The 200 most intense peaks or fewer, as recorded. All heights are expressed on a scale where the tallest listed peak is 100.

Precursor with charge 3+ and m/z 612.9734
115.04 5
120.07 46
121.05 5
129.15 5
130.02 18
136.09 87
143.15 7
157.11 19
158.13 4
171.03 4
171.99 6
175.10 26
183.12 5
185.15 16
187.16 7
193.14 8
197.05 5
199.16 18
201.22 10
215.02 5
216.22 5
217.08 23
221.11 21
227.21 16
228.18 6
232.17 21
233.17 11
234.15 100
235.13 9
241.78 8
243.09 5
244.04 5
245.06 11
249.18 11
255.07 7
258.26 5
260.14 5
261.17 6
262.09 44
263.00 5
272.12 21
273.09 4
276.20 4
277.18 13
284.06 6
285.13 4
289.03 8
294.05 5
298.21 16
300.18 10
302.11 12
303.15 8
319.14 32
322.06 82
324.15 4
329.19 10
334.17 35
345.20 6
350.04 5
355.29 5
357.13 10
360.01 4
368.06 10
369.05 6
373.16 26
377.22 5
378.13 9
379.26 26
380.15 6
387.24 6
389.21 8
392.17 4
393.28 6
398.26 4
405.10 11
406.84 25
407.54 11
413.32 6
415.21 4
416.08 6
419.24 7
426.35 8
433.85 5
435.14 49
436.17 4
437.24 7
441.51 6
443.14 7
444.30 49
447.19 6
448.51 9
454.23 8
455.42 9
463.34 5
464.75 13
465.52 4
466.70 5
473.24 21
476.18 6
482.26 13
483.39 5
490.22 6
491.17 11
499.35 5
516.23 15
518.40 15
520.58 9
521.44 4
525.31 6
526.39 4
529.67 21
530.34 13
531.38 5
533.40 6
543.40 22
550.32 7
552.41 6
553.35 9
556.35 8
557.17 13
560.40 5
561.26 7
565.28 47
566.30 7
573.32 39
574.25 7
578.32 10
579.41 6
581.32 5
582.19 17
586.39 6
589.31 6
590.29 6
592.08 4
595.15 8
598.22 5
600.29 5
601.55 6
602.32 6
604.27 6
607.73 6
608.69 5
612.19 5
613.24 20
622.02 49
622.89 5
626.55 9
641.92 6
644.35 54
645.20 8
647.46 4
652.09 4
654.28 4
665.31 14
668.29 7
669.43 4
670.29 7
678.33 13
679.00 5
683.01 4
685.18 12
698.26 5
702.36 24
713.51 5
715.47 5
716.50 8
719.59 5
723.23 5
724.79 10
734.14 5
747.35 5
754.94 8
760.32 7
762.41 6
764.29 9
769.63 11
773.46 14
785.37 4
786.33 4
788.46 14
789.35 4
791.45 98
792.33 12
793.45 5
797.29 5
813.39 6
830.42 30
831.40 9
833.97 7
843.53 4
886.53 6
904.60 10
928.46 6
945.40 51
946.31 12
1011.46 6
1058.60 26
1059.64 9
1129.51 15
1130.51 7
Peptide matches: {"NFGYLIALDQEGHFGR": "99%"}
Monoisotopic mass: 1835.8955 Da
Mass error: +1.6 ppm
Explained intensity: 34%
Protein match: LysR family transcriptional regulator (HKX05_05185, A0A7Y7UTR2)
Residues: 5-20
Measured neutral mass: 1835.898 Da
Order taken from the database: N1-F2
Explained peaks: 234.15 a2, 136.09 imm Y, 945.40 y8, 622.02 y11 2+, 565.28 y10 2+, 120.07 imm F, 262.09 b2, 573.32 y5, 319.14 b3, 830.42 y7, 175.10 y1, 1058.60 y9, 379.26 y3, 702.36 y6, 232.17 y2, 473.24 y8 2+, 157.11 y1-H2O, 1129.51 y10, 516.23 y4, 788.46 y14 2+, 482.26 b4, 678.33 y12 2+, 946.31 y8 iso1, 302.11 b3-NH3, 578.32 b5-NH3, 1059.64 y9 iso1, 831.40 y7 iso1, 454.23 a4, 1130.51 y10 iso1, 574.25 y5 iso1, 380.15 y3 iso1, 483.39 b4 iso1

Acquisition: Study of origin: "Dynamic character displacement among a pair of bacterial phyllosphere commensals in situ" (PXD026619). Species in the dataset: Rhizobium sp. Leaf68 and Sphingomonas sp. Leaf257. Cell pellets lysed in urea with sonication, reduced, alkylated, trypsin digested, C18 desalted; analysed by nanoUPLC on Orbitrap Fusion Tribrid, 3% ACN/0.1% FA resolubilization. Proteolysis: trypsin. These are HCD spectra acquired on Orbitrap Fusion. Fragment m/z values are accurate only to about 0.5.